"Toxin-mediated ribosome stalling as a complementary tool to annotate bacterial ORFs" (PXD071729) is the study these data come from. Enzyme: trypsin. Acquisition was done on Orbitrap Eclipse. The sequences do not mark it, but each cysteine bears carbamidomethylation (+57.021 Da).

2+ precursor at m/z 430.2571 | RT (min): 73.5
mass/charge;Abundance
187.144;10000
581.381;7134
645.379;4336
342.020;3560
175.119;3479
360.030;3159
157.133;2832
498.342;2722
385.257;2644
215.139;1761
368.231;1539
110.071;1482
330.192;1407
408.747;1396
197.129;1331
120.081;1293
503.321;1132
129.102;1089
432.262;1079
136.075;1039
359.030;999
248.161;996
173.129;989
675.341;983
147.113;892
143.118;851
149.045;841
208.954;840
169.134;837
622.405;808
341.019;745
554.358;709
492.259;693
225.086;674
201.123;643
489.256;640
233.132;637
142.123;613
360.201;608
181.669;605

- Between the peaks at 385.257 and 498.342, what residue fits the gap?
  The peaks are 113.085 apart, matching leucine or isoleucine (L/I) with residue mass 113.084.

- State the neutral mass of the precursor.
  Computed: 858.500 Da. Method: (m/z − 1.00728) × 2.

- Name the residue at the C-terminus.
  Arginine, R.

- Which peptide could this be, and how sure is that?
  TIM[Oxidation]LPLR [99%]

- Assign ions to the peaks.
  175.119 y1, 187.144 a2, 197.129 b2-H2O, 215.139 b2, 368.231 y3-NH3, 385.257 y3, 498.342 y4, 581.381 y5-CH4SO, 645.379 y5

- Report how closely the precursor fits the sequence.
  The m/z should be 430.2571 in theory, so the error is -0.1 ppm.

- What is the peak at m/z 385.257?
  Identity of m/z 385.257: y3 - the last 3 residues (PLR), charge 1+.

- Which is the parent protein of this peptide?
  NAD(P)H dehydrogenase (quinone) (lpdA, P9WHH7), residues 381 to 387.